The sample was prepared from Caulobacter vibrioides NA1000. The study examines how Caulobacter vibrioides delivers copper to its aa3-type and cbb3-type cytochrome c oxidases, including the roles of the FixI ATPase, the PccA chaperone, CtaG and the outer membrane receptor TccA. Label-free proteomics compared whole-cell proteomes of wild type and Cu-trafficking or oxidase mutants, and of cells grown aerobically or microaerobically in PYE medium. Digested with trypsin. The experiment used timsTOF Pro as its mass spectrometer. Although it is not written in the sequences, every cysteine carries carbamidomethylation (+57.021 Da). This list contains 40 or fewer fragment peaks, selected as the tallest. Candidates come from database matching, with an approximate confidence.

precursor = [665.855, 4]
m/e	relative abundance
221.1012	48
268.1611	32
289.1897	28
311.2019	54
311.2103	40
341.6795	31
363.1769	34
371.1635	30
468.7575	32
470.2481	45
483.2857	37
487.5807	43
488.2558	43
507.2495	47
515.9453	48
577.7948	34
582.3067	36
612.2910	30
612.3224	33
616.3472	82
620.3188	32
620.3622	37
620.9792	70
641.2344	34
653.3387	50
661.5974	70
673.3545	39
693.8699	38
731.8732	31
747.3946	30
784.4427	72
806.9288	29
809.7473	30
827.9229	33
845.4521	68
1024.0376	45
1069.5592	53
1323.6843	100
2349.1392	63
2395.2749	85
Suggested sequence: QHPILHIDNTATHLGLDPAPVMAAK - high
Mods: none | Monoisotopic mass: 2659.3904 Da | Backbone bonds with an ion: 6 of 24 | Species: Caulobacter vibrioides
Peak labels:
289.19	y3
363.18	b3
468.76	b8-H2O^2+
612.32	b11-NH3^2+
616.35	y6
661.60	precursor-NH3^4+
784.44	y8
1069.56	y11
1323.68	b12-H2O
2395.27	y23